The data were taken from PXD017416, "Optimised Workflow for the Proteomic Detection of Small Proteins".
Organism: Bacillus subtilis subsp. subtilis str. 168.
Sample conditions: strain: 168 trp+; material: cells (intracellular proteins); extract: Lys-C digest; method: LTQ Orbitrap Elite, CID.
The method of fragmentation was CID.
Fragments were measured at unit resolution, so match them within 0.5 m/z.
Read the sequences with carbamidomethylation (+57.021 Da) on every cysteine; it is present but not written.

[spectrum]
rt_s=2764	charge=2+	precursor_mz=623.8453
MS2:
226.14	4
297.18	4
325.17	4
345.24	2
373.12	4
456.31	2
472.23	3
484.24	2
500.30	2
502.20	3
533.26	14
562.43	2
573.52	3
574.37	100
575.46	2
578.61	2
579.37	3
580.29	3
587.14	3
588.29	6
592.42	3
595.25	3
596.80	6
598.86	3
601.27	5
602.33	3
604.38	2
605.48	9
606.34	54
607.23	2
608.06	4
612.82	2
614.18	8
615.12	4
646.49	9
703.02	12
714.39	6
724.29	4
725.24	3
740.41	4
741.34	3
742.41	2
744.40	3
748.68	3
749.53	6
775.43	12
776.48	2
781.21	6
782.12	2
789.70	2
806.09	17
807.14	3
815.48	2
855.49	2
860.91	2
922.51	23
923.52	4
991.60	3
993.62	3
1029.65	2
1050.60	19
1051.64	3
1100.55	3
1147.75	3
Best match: VPGAFEIPFAAK (confidence 99%)
Mods: none
Share of listed intensity explained: 51%
Bonds covered: 9 of 11
From protein: 6,7-dimethyl-8-ribityllumazine synthase (ribH, P11998)
Protein's organism: Bacillus subtilis
Peptide ends: one end was not made by the enzyme
Order not fixed by the main ion series: P8-A10
Peaks accounted for: 574.37 = y11 2+, 922.51 = y8, 1050.60 = y10, 533.26 = y5, 775.43 = y7, 646.49 = y6, 714.39 = b7, 601.27 = b6, 325.17 = b4, 297.18 = a4, 923.52 = y8 isotope, 226.14 = a3, 472.23 = b5, 1051.64 = y10 isotope, 993.62 = y9, 1100.55 = b11, 1147.75 = y11, 602.33 = b6 isotope, 1029.65 = b10, 776.48 = y7 isotope